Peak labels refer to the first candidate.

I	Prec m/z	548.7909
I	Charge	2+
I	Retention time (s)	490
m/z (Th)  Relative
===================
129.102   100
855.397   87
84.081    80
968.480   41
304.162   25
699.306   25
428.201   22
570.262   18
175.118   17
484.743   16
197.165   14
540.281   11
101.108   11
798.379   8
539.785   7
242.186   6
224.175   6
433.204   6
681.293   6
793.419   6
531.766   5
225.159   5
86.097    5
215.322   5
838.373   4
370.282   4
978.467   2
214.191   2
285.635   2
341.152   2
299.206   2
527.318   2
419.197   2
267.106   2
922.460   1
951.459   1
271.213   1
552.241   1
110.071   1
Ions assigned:
mz,ion
175.118,y1
304.162,y2
433.204,y3
570.262,y4
285.635,y4 2+
699.306,y5
798.379,y6
855.397,y7
428.201,y7 2+
968.480,y8
484.743,y8 2+
242.186,b2
299.206,b3
527.318,b5
793.419,b7
922.460,b8
681.293,y5-H2O
341.152,y5-H2O 2+
838.373,y7-NH3
419.197,y7-H2O 2+
951.459,y8-NH3
224.175,b2-H2O
225.159,b2-NH3
101.108,a1
214.191,a2
271.213,a3
539.785,prec-H2O 2+
540.281,prec-NH3 2+
267.106,int. EH
84.081,imm K-NH3
86.097,imm L/I
110.071,imm H
Candidate: KLGVEHEER, confident, 99%
Elemental formula: C46H77N15O16; Error: -0.0 ppm; Intensity explained: 76%; Bonds covered: 8 of 8; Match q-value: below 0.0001; Protein match: Thioredoxin reductase (trxB, Q0RAP6); Location: 115-123; Residues the ladder does not order: none

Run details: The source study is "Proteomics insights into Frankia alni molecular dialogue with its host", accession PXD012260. The biological material was derived from Frankia alni ACN14a. Sample conditions: strain: ACN14a. Digested with trypsin. The measurements were made on Q Exactive.